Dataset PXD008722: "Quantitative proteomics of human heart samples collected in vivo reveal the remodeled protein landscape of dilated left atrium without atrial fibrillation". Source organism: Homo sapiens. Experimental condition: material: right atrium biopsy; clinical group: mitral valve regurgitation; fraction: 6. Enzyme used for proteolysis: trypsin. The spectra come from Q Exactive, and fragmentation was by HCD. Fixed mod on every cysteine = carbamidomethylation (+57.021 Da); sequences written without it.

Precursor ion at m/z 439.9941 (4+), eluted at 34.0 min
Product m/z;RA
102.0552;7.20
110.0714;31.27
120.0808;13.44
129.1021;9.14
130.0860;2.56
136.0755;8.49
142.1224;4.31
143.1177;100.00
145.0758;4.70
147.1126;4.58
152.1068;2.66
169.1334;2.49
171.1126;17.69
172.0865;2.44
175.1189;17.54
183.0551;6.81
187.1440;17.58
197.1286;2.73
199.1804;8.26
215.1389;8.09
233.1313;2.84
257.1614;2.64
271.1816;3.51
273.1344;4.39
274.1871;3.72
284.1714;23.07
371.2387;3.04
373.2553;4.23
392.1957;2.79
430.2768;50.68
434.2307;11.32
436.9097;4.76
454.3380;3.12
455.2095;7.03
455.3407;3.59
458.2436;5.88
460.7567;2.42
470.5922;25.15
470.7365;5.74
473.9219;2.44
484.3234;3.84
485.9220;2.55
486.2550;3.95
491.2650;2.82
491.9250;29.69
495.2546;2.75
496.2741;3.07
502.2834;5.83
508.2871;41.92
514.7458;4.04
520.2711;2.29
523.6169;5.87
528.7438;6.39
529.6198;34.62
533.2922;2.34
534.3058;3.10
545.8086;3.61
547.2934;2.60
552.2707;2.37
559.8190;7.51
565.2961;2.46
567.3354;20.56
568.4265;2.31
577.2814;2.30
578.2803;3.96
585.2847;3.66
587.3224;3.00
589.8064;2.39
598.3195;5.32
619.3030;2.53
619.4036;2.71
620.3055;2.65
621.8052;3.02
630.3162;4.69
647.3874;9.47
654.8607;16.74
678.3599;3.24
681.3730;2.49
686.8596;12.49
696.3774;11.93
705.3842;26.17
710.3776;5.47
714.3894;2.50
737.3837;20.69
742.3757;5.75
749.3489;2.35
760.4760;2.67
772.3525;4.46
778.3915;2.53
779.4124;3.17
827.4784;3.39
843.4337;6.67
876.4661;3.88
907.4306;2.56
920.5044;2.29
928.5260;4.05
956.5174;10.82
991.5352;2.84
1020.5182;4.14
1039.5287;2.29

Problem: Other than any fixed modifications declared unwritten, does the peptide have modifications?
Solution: Yes, oxidation on M9.

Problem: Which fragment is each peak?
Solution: 175.12 y1 +R; 274.19 y2 +V; 373.26 y3 +V; 430.28 y4 +G; 567.34 y5 +H; 284.17 y5²⁺; 696.38 y6 +E; 470.74 y8²⁺ +PM(ox); 552.27 y9²⁺ +Y; 630.32 y10²⁺ +R; 686.86 y11²⁺ +I; 458.24 y11³⁺; 737.38 y12²⁺ +T; 491.93 y12³⁺; 529.62 y13³⁺ +L; 171.11 b2 +GL; 257.16 y2-NH3; 779.41 y7-CH4SO; 876.47 y8-CH4SO; 1039.53 y9-CH4SO; 520.27 y9-CH4SO²⁺; 598.32 y10-CH4SO²⁺; 621.81 y10-NH3²⁺; 654.86 y11-CH4SO²⁺; 705.38 y12-CH4SO²⁺; 143.12 a2; 187.14 int. LT-CO; 197.13 int. LT-H2O; 215.14 int. LT; 371.24 int. TIR; 484.32 int. LTIR; 534.31 int. TIRY; 102.06 immonium E; 110.07 immonium H; 136.08 immonium Y

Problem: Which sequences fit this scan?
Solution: GLLTIRYPM(ox)EHGVVR
Conf.: high